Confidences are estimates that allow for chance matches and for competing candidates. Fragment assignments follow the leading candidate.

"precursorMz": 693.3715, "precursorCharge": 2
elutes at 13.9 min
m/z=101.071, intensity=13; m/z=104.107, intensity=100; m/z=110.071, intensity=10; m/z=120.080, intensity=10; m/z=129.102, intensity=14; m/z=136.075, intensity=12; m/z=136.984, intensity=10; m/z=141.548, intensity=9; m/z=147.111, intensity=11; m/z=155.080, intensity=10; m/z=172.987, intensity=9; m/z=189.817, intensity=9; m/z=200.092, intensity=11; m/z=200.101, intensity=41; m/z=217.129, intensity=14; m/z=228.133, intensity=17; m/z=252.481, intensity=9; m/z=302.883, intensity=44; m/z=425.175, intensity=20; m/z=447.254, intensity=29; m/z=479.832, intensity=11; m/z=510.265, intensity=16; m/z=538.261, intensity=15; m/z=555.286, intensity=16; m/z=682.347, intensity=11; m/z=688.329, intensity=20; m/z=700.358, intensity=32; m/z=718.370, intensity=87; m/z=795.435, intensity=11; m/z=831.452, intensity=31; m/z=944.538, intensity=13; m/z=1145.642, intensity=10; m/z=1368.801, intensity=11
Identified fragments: a2 = 101.071; y1-H2O = 129.102; y1 = 147.111; b3 = 200.101; internal-NI = 228.133; b5-NH3 = 425.175; y5 = 447.254; b6-NH3 = 538.261; b6 = 555.286; y8-H2O = 700.358; y8 = 718.370; y9 = 831.452; y10 = 944.538
Interpretation: GAAQNIIP[+15.9949]ASTGAAK, probability 0.40; anything else, probability 0.60
Precursor neutral mass: 1384.728 Da

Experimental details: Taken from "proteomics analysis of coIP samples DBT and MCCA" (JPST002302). The specimen is from Mus musculus. Sample details: treatment: anti-DBT antibody pull-down. Protease: trypsin. The peptide ions were fragmented by HCD; the mass spectrometer was Q Exactive.